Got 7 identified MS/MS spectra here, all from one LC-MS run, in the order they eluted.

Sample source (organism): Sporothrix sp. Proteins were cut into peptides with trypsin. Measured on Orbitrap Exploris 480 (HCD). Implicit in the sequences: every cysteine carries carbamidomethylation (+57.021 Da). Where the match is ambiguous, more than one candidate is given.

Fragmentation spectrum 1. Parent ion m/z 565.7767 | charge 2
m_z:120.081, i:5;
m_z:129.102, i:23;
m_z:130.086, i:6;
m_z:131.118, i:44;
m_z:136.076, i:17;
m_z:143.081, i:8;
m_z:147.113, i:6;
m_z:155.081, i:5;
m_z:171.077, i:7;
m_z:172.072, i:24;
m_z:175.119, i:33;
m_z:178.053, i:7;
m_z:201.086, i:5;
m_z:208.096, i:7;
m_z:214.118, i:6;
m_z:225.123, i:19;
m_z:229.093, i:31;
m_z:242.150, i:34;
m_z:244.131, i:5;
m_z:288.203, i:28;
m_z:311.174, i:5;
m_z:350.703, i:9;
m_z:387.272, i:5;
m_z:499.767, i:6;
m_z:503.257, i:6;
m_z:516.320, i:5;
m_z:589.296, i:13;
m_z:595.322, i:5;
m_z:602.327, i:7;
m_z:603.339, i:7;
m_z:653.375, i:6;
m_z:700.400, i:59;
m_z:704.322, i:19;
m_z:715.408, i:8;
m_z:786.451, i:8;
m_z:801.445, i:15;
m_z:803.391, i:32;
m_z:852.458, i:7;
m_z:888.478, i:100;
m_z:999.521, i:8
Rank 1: NGGVVDADDIR 0.99
Observed mass: 1129.539 Da
Annotated peaks: 175.119 is y(1)+, 288.203 is y(2)+, 589.296 is y(5)+, 704.322 is y(6)+, 803.391 is y(7)+, 172.072 is b(2)+, 229.093 is b(3)+, 214.118 is int(GGV)

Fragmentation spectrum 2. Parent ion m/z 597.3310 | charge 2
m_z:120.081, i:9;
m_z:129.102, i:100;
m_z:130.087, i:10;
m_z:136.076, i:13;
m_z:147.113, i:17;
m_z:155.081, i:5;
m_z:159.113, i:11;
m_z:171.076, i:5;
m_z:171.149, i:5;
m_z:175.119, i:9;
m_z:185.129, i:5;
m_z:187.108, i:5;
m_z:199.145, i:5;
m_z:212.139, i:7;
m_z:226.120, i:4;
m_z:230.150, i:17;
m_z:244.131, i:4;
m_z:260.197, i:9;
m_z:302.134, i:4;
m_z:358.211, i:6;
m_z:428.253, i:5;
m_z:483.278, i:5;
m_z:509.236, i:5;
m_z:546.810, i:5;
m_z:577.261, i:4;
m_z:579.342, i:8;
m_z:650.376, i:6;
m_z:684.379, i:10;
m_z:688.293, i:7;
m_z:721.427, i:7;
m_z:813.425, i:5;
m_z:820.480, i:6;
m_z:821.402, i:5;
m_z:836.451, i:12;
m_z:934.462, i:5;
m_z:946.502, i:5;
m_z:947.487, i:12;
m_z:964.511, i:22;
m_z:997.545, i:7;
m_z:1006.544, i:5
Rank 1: TKQDYANILK 0.99
Observed mass: 1192.647 Da
Annotated peaks: 147.113 is y(1)+, 260.197 is y(2)+, 721.427 is y(6)+, 836.451 is y(7)+, 964.511 is y(8)+, 546.810 is y(9)++, 230.150 is b(2)+, 358.211 is b(3)+, 934.462 is b(8)+, 129.102 is y(1)-H2O+, 130.087 is y(1)-NH3+, 946.502 is y(8)-H2O+, 947.487 is y(8)-NH3+, 212.139 is b(2)-H2O+, 136.076 is Y immonium

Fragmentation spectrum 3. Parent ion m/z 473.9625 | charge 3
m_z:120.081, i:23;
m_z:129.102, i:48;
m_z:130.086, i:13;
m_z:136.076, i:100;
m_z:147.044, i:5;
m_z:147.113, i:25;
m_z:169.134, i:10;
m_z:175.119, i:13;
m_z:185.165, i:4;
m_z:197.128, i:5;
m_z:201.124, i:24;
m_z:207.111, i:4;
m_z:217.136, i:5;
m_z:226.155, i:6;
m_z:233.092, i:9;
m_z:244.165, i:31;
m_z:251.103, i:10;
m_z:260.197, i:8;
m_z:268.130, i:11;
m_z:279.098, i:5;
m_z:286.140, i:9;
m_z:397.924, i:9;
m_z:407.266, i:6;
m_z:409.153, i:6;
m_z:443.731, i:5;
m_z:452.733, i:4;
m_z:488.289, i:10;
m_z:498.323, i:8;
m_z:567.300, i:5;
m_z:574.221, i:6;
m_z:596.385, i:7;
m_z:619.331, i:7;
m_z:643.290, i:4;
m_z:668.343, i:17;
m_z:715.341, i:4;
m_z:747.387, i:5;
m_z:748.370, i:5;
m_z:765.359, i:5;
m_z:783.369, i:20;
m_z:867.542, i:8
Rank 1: DLPVKGPVRLPTK 0.85; other 0.15
Observed mass: 1418.866 Da
Annotated peaks: 147.113 is y(1)+, 867.542 is y(8)+, 498.323 is y(9)++, 596.385 is y(11)++, 397.924 is y(11)+++, 129.102 is y(1)-H2O+, 130.086 is y(1)-NH3+, 201.124 is a(2)+

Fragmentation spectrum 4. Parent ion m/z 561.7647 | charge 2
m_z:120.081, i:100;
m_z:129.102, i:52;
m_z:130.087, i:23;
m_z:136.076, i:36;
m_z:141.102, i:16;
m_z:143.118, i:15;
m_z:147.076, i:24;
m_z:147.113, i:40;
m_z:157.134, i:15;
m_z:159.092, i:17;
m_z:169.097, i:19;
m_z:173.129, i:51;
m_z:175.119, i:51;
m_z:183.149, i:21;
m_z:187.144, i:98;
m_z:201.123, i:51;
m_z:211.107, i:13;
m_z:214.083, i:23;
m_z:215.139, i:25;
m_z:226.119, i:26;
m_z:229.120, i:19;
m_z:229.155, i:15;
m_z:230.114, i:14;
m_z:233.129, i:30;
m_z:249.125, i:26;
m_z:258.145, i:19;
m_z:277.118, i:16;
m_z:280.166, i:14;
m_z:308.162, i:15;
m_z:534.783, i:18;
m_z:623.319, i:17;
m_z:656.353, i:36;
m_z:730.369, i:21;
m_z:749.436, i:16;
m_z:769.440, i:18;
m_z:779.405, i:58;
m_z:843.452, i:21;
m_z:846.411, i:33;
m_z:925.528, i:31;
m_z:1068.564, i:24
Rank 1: FELENEWR 0.85; other 0.15
Observed mass: 1121.515 Da
Annotated peaks: 175.119 is y(1)+, 846.411 is y(6)+, 277.118 is b(2)+, 249.125 is a(2)+, 120.081 is F immonium, 159.092 is W immonium

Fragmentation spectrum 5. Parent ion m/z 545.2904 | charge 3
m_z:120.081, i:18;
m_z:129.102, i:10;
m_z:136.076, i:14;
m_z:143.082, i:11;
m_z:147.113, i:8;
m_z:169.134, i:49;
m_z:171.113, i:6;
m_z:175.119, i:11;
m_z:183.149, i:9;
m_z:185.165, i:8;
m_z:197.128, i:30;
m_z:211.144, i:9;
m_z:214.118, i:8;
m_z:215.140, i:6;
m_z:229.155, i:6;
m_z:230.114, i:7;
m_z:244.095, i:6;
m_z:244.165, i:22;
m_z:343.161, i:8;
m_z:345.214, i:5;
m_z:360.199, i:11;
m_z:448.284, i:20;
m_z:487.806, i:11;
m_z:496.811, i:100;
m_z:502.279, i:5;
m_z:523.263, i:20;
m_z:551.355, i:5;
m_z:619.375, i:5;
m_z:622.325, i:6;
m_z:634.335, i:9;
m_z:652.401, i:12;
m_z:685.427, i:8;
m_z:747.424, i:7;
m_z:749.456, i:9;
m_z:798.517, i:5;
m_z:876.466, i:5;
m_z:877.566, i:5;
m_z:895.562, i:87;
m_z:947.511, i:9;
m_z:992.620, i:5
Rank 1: VIDQVTLDQVYGGAR 0.90
Observed mass: 1632.849 Da
Annotated peaks: 175.119 is y(1)+, 360.199 is y(4)+, 523.263 is y(5)+, 622.325 is y(6)+, 185.165 is a(2)+, 136.076 is Y immonium

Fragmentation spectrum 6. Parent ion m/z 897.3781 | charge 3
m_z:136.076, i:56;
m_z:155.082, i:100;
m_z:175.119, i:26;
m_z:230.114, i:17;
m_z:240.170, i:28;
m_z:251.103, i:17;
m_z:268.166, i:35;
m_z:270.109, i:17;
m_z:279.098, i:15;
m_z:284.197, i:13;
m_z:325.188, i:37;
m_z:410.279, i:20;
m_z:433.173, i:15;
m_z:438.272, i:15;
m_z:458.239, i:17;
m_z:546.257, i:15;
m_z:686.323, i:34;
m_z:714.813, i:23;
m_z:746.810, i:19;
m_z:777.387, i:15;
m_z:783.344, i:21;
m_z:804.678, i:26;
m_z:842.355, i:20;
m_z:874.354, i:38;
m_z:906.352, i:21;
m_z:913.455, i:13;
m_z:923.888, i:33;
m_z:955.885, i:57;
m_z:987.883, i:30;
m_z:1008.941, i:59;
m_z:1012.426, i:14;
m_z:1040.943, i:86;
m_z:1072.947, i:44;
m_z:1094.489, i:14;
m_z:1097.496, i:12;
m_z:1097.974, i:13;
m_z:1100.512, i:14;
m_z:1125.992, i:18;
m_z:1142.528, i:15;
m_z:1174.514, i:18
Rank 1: YDPGIGIYGM[Oxidation]DFYCCM[Oxidation]TRPGER 0.90
Observed mass: 2689.112 Da
Annotated peaks: 175.119 is y(1)+, 458.239 is y(4)+, 746.810 is y(11)++, 906.352 is y(14)++, 987.883 is y(15)++, 1072.947 is y(17)++, 804.678 is y(20)+++, 279.098 is b(2)+, 433.173 is b(4)+, 546.257 is b(5)+, 714.813 is y(11)-CH4SO++, 874.354 is y(14)-CH4SO++, 955.885 is y(15)-CH4SO++, 1040.943 is y(17)-CH4SO++, 251.103 is a(2)+, 268.166 is int(PGI), 270.109 is int(DPG), 284.197 is int(IGI), 325.188 is int(PGIG), 438.272 is int(PGIGI), 136.076 is Y immonium

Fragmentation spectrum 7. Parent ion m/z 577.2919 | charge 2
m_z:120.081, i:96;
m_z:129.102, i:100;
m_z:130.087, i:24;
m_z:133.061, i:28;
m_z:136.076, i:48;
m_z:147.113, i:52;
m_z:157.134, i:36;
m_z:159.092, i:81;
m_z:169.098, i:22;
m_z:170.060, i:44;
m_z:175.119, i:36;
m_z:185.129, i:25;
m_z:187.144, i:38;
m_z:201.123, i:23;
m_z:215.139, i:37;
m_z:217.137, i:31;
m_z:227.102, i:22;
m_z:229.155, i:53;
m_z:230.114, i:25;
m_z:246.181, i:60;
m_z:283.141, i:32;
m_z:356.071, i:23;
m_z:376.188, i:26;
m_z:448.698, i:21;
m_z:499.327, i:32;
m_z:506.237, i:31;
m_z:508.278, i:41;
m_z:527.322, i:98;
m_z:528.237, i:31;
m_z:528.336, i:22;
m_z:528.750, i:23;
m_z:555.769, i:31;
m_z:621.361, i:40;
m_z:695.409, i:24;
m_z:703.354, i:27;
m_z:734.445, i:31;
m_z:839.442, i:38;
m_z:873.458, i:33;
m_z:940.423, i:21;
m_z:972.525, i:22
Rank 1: WQYSFPGLR 0.90
Observed mass: 1152.569 Da
Annotated peaks: 175.119 is y(1)+, 839.442 is y(7)+, 120.081 is F immonium, 136.076 is Y immonium, 159.092 is W immonium